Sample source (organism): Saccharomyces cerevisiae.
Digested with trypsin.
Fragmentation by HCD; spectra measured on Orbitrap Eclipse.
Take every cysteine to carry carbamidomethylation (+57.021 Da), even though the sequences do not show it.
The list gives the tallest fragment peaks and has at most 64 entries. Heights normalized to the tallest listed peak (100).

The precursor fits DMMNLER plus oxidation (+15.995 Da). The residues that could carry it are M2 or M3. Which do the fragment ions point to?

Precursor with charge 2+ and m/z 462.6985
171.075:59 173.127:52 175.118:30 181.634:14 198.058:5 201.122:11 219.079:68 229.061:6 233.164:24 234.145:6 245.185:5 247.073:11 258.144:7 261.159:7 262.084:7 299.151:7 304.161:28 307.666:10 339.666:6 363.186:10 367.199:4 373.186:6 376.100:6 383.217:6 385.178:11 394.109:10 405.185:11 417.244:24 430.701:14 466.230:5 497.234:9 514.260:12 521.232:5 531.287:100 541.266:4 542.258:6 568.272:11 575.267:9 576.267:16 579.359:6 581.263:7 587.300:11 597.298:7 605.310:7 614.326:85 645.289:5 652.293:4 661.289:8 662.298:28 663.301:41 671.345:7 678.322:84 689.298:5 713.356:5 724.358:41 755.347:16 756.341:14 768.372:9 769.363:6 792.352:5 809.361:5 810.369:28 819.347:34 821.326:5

Looking at b2 at 247.073, y5 2+ at 339.666 and y5 at 678.322, the match is with M3, not with M2. M3 carries the modification: DMM(ox)NLER.

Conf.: 0.99
Ion assignments: y1 = 175.118; a2 = 219.079; b2-H2O = 229.061; b2 = 247.073; y2 = 304.161; y5-CH4SO 2+ = 307.666; y5 2+ = 339.666; y6-CH4SO 2+ = 373.186; b3-H2O = 376.100; b3 = 394.109; y6 2+ = 405.185; y3 = 417.244; precursor-CH4SO 2+ = 430.701; y4-NH3 = 514.260; y4 = 531.287; y5-CH4SO = 614.326; y5-NH3 = 661.289; y5 = 678.322; y6 = 809.361